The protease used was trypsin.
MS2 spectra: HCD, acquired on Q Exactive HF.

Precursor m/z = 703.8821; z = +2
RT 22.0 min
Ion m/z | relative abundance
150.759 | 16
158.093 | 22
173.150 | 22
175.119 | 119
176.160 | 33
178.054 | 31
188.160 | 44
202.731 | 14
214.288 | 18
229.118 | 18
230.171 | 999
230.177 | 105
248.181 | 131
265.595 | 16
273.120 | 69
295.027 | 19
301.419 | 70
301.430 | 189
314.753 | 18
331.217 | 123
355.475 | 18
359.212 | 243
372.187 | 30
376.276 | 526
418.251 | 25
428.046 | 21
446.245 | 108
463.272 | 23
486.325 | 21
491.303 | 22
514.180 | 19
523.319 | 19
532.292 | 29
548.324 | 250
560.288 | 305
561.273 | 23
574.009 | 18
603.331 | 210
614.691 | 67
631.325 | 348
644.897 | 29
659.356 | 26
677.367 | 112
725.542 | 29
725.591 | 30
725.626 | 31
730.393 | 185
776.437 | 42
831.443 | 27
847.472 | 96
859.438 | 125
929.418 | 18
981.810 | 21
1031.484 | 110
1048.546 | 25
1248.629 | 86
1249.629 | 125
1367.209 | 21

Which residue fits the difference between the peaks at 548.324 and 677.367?
The distance between the peaks is 129.043, which fits the residue mass of glutamate (E), 129.043.

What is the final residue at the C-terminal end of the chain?
Lysine (K).

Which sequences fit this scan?
(+229.16)-ESNAVEGDK(+229.16) (99%)

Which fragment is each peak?
y1 376.28
y2 491.30
y3 548.32
y4 677.37
y5 776.44
y6 847.47
y8 1048.55
b1 359.21
b2 446.25
b3 560.29
b4 631.33
b5 730.39
b6 859.44
b8 1031.48
y4-H2O 659.36
a1 331.22
a2 418.25
a3 532.29
a4 603.33
a6 831.44
internal-VE 229.12
internal-SNA 273.12
internal-SNAV 372.19
intact tag 230.17

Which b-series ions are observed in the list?
b1, b2, b3, b4, b5, b6 and b8.